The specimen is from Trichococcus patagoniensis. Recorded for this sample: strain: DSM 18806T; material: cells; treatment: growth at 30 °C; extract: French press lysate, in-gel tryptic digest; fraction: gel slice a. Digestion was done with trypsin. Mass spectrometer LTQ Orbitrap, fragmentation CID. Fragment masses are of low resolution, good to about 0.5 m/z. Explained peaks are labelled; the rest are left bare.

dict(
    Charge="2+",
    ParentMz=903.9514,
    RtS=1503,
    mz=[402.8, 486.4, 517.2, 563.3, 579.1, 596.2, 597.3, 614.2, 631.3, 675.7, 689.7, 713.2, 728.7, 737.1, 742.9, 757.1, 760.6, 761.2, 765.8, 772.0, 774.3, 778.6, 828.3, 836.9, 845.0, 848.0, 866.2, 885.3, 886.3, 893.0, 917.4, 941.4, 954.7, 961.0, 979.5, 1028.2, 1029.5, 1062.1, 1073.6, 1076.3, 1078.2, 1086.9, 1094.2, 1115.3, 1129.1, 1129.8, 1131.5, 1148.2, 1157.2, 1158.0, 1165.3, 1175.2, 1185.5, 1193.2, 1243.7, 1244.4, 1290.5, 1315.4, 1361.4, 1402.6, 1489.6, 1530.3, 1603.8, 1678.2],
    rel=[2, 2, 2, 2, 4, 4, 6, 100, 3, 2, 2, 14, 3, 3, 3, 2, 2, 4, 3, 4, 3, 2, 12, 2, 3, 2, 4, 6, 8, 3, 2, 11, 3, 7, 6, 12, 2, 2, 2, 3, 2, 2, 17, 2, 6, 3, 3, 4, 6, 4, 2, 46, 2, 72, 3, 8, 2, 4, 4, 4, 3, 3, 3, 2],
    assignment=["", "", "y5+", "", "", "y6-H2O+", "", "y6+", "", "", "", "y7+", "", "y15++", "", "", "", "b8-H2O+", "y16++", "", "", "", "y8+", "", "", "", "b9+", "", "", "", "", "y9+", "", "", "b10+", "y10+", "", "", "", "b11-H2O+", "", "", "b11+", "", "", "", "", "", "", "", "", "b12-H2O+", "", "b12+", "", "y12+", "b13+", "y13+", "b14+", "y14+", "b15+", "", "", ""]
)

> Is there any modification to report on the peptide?
No, there is none to report.

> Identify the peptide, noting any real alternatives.
#1 YLGASADTSLDVPAQNGK [high]